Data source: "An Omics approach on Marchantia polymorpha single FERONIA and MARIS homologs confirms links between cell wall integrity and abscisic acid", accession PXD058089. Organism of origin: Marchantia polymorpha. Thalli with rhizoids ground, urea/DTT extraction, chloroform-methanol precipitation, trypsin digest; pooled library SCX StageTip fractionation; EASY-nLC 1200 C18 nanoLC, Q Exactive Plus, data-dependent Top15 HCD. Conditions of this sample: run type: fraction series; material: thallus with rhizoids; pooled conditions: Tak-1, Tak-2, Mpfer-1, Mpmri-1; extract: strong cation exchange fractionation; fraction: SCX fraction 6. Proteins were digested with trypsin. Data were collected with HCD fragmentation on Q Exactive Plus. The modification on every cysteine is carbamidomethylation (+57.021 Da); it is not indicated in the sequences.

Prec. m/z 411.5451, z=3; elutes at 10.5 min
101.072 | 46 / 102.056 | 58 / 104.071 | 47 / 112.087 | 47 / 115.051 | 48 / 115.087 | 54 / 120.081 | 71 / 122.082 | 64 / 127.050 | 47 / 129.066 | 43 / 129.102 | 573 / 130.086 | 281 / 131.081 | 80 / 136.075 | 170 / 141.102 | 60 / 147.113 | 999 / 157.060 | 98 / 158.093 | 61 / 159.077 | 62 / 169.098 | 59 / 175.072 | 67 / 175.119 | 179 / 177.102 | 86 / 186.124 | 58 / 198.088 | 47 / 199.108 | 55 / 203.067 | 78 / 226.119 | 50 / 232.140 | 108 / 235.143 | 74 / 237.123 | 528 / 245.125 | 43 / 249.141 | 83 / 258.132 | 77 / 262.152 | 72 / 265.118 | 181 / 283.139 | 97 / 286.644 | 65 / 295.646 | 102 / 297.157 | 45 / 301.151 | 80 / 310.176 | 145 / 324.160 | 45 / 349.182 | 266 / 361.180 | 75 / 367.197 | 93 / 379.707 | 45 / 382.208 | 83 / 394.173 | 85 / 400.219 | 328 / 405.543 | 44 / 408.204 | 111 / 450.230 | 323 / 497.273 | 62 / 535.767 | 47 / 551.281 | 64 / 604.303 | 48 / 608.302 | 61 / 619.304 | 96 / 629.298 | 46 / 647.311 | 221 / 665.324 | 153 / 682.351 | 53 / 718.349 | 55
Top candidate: DGKVPAGGTTSSR
Estimated probability: 0.99
Modified residues: none; Calculated mass: 1231.6157 Da; Share of listed intensity explained: 35%; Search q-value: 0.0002; Measured neutral mass: 1231.613 Da; Order taken from the database: D1-K3
Ions assigned:
101.072 | 46 [none] / 102.056 | 58 [none] / 104.071 | 47 [none] / 112.087 | 47 [immonium R-NH3] / 115.051 | 48 [none] / 115.087 | 54 [none] / 120.081 | 71 [none] / 122.082 | 64 [none] / 127.050 | 47 [none] / 129.066 | 43 [none] / 129.102 | 573 [none] / 130.086 | 281 [none] / 131.081 | 80 [none] / 136.075 | 170 [none] / 141.102 | 60 [none] / 147.113 | 999 [none] / 157.060 | 98 [none] / 158.093 | 61 [y1-NH3] / 159.077 | 62 [none] / 169.098 | 59 [none] / 175.072 | 67 [none] / 175.119 | 179 [y1] / 177.102 | 86 [none] / 186.124 | 58 [none] / 198.088 | 47 [none] / 199.108 | 55 [none] / 203.067 | 78 [none] / 226.119 | 50 [int PAG] / 232.140 | 108 [none] / 235.143 | 74 [none] / 237.123 | 528 [none] / 245.125 | 43 [y2-NH3] / 249.141 | 83 [b5(2+)] / 258.132 | 77 [none] / 262.152 | 72 [y2] / 265.118 | 181 [none] / 283.139 | 97 [b3-H2O] / 286.644 | 65 [none] / 295.646 | 102 [y6-H2O(2+)] / 297.157 | 45 [none] / 301.151 | 80 [b3] / 310.176 | 145 [none] / 324.160 | 45 [y7-H2O(2+)] / 349.182 | 266 [y3] / 361.180 | 75 [none] / 367.197 | 93 [none] / 379.707 | 45 [none] / 382.208 | 83 [b4-H2O] / 394.173 | 85 [none] / 400.219 | 328 [b4] / 405.543 | 44 [prec-H2O(3+)] / 408.204 | 111 [y9-H2O(2+)] / 450.230 | 323 [y4] / 497.273 | 62 [b5] / 535.767 | 47 [none] / 551.281 | 64 [y5] / 604.303 | 48 [none] / 608.302 | 61 [y6] / 619.304 | 96 [none] / 629.298 | 46 [none] / 647.311 | 221 [y7-H2O] / 665.324 | 153 [y7] / 682.351 | 53 [b8] / 718.349 | 55 [y8-H2O]